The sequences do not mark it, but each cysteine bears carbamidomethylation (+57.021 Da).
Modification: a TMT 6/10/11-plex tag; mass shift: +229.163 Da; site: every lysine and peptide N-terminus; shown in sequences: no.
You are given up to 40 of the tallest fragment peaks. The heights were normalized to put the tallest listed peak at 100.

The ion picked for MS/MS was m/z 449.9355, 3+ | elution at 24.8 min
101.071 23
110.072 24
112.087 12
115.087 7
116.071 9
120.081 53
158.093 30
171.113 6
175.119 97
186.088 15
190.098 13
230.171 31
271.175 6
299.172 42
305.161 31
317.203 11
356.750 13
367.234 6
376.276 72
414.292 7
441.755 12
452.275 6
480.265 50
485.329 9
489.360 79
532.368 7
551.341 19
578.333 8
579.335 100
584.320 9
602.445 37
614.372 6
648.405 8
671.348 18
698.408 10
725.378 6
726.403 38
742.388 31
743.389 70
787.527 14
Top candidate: ALAEN(deam)SGVK
Est. probability: 65%
Matched peaks:
m/z 230.171: whole tag
m/z 376.276: y1
m/z 414.292: b2
m/z 485.329: b3
m/z 532.368: y3
m/z 614.372: b4

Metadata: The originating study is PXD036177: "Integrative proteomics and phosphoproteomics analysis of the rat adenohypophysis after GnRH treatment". The biological material was derived from Rattus norvegicus. Recorded for this sample: material: adenohypophysis; multiplexed conditions: negative control and GnRH (gonadorelin) treated. Digestion: trypsin. Acquired on Q Exactive HF with HCD.